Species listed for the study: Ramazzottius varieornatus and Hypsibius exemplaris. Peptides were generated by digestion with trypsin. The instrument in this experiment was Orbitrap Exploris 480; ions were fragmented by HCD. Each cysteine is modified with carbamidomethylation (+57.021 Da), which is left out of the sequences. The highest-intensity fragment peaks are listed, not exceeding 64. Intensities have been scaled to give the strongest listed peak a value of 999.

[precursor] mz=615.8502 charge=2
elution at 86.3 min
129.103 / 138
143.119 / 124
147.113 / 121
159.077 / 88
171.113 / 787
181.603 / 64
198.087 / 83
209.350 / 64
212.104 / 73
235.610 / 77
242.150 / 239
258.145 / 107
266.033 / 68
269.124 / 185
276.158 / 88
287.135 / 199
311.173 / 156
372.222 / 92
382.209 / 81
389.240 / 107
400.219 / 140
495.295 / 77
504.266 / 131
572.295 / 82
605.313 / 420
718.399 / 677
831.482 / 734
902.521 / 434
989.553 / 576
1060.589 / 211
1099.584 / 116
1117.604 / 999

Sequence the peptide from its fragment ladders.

For precursor m/z 615.8502 and charge 2+: neutral mass 1229.686 Da.

y-ion series, C-terminus onward, starting at 19.018 (water plus a proton):
y1 147.113: +128.095 = K
y2 276.158: +129.045 = E
y3 389.240: +113.082 = L/I
y4 504.266: +115.026 = D
y5 605.313: +101.047 = T
y6 718.399: +113.086 = L/I
y7 831.482: +113.083 = L/I
y8 902.521: +71.039 = A
y9 989.553: +87.032 = S
y10 1060.589: +71.036 = A
y11 1117.604: +57.015 = G
From: last y ion; to: whole peptide (MH+); difference: 113.09 = L/I

b ions: N-terminus first, starting mass one proton (1.007):
b2 171.113: +170.106 = possibly A + V, or G + L/I (order not shown)
b3 242.150: +71.037 = A
b5 400.219: +158.069 = possibly A + S, or G + T (order not shown)

Peptide match IGASALLTDIEK; calc. mass 1229.687 Da. Caveat: nothing in these steps tells L from I.

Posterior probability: 99%
Fragment annotation:
y1-H2O: 129.103
a2: 143.119
y1: 147.113
int AS: 159.077
b2: 171.113
b3: 242.150
y2-H2O: 258.145
y2: 276.158
int GASA: 287.135
b4-H2O: 311.173
a5: 372.222
b5-H2O: 382.209
y3: 389.240
b5: 400.219
b6-H2O: 495.295
y4: 504.266
y5: 605.313
y6: 718.399
y7: 831.482
y8: 902.521
y9: 989.553
y10: 1060.589
y11: 1117.604